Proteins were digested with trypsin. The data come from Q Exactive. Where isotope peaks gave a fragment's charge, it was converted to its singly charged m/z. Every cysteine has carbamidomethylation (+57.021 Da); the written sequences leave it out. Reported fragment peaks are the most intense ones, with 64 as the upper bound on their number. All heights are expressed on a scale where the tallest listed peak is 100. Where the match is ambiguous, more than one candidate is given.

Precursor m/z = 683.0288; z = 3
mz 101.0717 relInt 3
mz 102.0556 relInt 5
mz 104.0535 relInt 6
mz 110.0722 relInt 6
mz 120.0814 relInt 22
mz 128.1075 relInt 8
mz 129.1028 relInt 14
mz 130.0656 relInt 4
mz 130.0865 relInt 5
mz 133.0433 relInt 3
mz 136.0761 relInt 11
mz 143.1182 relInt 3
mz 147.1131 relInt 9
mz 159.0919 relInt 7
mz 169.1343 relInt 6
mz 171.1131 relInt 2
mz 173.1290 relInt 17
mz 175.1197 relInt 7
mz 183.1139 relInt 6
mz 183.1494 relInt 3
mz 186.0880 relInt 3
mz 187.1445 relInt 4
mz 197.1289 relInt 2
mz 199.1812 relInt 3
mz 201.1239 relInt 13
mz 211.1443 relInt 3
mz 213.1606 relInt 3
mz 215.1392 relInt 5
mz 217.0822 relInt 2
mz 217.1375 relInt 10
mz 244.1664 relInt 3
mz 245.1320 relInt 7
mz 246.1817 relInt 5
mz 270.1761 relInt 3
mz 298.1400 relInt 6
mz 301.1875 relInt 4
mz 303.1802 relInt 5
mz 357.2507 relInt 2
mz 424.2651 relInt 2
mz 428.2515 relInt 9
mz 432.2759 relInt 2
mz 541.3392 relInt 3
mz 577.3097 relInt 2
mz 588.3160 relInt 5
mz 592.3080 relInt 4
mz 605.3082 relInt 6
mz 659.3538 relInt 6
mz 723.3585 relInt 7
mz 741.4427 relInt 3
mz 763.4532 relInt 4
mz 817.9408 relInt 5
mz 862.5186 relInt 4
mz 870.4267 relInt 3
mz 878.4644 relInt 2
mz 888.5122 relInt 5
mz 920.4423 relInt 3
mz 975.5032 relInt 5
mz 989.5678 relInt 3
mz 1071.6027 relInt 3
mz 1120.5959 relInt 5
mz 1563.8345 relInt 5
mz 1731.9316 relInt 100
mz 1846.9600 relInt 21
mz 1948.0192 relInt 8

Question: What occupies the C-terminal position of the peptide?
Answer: It is lysine (K).

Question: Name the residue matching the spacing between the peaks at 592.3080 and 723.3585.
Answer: The two peaks differ by 131.0505; this matches methionine (M), residue mass 131.0405.

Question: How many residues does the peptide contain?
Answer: The peptide has 18 residues.

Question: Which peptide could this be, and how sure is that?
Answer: {"VTDPAVRPLEVFMCSVVK": "secure, 99%"}

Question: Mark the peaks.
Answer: 102.0556 imm E | 104.0535 imm M | 120.0814 imm F | 129.1028 y(1)-H2O | 130.0865 y(1)-NH3 | 133.0433 imm C(cam) | 143.1182 internal AV-CO | 147.1131 y(1) | 171.1131 internal AV | 173.1290 y(3)^2+ | 183.1139 b(2)-H2O | 183.1494 internal PL-CO | 201.1239 b(2) | 211.1443 internal PL | 217.0822 internal TD | 246.1817 y(2) | 298.1400 b(3)-H2O | 424.2651 internal PAVR | 432.2759 y(4) | 592.3080 y(5) | 723.3585 y(6) | 817.9408 y(14)^2+ | 870.4267 y(7) | 1563.8345 y(13) | 1731.9316 y(15) | 1846.9600 y(16) | 1948.0192 y(17)